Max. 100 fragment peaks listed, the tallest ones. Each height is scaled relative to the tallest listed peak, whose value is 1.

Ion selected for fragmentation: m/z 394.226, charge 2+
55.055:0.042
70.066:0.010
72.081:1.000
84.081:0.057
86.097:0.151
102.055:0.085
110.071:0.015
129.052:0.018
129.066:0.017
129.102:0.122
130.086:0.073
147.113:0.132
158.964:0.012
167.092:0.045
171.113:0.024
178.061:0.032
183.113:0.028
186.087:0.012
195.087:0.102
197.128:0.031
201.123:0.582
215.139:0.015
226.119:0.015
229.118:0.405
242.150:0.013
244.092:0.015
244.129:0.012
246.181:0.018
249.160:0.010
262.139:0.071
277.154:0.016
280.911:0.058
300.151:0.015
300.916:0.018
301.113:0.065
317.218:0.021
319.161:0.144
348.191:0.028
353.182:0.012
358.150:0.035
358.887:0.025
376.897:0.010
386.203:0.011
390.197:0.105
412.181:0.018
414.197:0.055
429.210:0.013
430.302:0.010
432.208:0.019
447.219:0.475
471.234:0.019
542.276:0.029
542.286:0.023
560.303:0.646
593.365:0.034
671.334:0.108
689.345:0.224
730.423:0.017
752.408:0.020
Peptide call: GHYIAVK
Confidence in the match: strong, 90%
Chemical formula: C37H58N10O9; Calculated mass: 786.4388 Da; Matched intensity: 35%; From protein: Uncharacterized protein (NVIE_001500, A0A060HFG1); Location: 42-48; Protein's organism: Nitrososphaera viennensis; Precursor neutral mass: 786.437 Da; Peptide ends: one end was not made by the enzyme; Order taken from the database: none
Interpreted peaks: 72.08 -> immonium V; 86.10 -> immonium L/I; 147.11 -> y1; 129.10 -> y1-H2O; 195.09 -> b2; 130.09 -> y1-NH3; 84.08 -> immonium K-NH3; 167.09 -> a2; 358.15 -> b3; 593.37 -> y5; 542.28 -> b5; 348.19 -> int(YIA); 317.22 -> y3; 471.23 -> b4; 246.18 -> y2; 730.42 -> y6; 110.07 -> immonium H; 430.30 -> y4

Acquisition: Sample organism: Nitrososphaera viennensis EN76. Sample conditions: strain: EN76; material: membrane fraction; medium: freshwater medium with ammonium chloride and pyruvate; setting: continuous bioreactor culture; extract: n-dodecyl-beta-D-maltoside solubilised membrane proteins, gel bands. The peptides result from digestion with trypsin. Analysis was carried out on Q Exactive HF. Where isotope peaks gave a fragment's charge, it was converted to its singly charged m/z.